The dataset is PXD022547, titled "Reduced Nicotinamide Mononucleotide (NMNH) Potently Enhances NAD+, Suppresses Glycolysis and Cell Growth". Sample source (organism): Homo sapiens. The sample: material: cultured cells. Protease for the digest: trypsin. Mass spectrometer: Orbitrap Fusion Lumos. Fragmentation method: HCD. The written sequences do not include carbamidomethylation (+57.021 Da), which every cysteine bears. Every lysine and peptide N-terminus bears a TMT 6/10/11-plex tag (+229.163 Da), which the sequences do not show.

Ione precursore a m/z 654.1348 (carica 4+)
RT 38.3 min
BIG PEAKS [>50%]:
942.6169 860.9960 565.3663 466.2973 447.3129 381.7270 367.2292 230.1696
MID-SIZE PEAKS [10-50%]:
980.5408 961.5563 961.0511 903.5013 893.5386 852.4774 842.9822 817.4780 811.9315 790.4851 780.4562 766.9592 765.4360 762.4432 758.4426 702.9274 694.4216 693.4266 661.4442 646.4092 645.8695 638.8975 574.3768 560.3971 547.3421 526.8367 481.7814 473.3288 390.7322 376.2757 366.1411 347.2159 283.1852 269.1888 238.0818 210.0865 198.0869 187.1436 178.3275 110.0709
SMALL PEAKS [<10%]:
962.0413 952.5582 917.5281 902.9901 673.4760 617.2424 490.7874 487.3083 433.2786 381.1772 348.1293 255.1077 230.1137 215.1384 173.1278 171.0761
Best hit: HVVQSISTQQEKETIAK
Confidence in the match: almost certain, 99%
Competing matches: none in contention
Monoisotopic mass: 2612.5106 Da; Intensity explained: 70%; Bond coverage: 16 of 16; Organism: Homo sapiens; Neutral mass: 2612.510 Da; Residues whose order the peaks leave open: none
Fragment assignments: imm(H) = 110.0709; TI-CO internal = 187.1436; TI internal = 215.1384; TQ internal = 230.1137; whole tag = 230.1696; b3^2 = 283.1852; b4^2 = 347.2159; b1 = 367.2292; y1 = 376.2757; b5-H2O^2 = 381.7270; b5^2 = 390.7322; y2 = 447.3129; b2 = 466.2973; b7-H2O^2 = 481.7814; EK internal = 487.3083; b7^2 = 490.7874; y3 = 560.3971; b3 = 565.3663; y6^2 = 574.3768; y7^2 = 638.8975; y4 = 661.4442; b4 = 693.4266; y8^2 = 702.9274; y9-NH3^2 = 758.4426; b5-H2O = 762.4432; y9^2 = 766.9592; b5 = 780.4562; y5 = 790.4851; y10^2 = 817.4780; y11-NH3^2 = 852.4774; y11^2 = 860.9960; b6 = 893.5386; y13^2 = 961.0511; y13^2+i = 961.5563